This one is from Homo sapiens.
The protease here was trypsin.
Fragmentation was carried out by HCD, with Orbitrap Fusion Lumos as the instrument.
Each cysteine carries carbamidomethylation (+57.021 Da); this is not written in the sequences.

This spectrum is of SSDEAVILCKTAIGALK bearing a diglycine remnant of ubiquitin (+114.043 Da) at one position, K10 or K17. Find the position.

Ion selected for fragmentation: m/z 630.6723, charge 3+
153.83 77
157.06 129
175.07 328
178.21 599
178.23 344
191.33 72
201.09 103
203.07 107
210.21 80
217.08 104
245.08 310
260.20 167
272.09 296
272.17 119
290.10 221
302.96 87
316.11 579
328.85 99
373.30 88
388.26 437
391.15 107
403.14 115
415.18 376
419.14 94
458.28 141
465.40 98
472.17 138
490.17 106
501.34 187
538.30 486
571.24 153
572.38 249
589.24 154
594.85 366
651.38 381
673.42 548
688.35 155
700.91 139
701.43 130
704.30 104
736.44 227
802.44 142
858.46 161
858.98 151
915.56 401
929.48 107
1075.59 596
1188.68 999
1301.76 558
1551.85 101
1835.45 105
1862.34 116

The site of modification is K10; the peptide is SSDEAVILCK(gg)TAIGALK. Supporting ion data: y4 at 388.26, y6 at 572.38 and y7 at 673.42. Fit: K10, not K17.

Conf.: 0.99
Explained peaks: [(157.06, "b2-H2O"), (175.07, "b2"), (201.09, "internal-EA"), (203.07, "internal-SD"), (217.08, "internal-DE-CO"), (245.08, "internal-DE"), (260.20, "y2"), (272.09, "b3-H2O"), (290.10, "b3"), (316.11, "internal-DEA"), (388.26, "y4"), (415.18, "internal-DEAV"), (419.14, "b4"), (458.28, "y8^2"), (472.17, "b5-H2O"), (490.17, "b5"), (501.34, "y5"), (538.30, "y9^2"), (571.24, "b6-H2O"), (572.38, "y6"), (589.24, "b6"), (594.85, "y10^2"), (651.38, "y11^2"), (673.42, "y7"), (700.91, "y12^2"), (736.44, "y13^2"), (858.46, "y15^2"), (915.56, "y8"), (1075.59, "y9"), (1188.68, "y10"), (1301.76, "y11")]